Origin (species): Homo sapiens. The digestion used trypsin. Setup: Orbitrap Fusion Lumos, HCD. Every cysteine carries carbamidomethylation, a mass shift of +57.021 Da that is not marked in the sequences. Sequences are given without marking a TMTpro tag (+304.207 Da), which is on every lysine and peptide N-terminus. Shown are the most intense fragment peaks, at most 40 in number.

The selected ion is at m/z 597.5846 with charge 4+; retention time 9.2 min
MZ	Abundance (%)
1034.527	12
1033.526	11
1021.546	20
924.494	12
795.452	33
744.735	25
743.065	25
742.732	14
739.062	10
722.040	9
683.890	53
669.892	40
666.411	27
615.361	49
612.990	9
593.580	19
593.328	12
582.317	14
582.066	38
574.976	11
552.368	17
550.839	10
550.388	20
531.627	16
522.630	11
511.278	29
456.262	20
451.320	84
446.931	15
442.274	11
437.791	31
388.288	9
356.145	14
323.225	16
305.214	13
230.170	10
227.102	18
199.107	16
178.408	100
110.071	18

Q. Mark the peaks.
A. 451.320: y1+ +K, 552.368: y2+ +T, 666.411: y3+ +N, 795.452: y4+ +E, 924.494: y5+ +E, 1021.546: y6+ +P, 511.278: y6++, 442.274: b1+ +H, 437.791: b2++ +K, 550.839: b4++ +PE, 615.361: b5++ +E, 683.890: b6++ +H, 456.262: b6+++, 531.627: b8+++ +PE, 593.328: precursor-NH3++++, 199.107: internal-PE-CO, 227.102: internal-PE, 356.145: internal-PEE, 110.071: imm(H), 305.214: intact tag, 593.580: precursor-NH3++++ M+1

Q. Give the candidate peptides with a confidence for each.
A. HKPEEHPEENTK [near certain, 99%]

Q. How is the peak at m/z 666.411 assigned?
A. Assignment for m/z 666.411: y3+, i.e. the last 3 residues (NTK), charge 1+.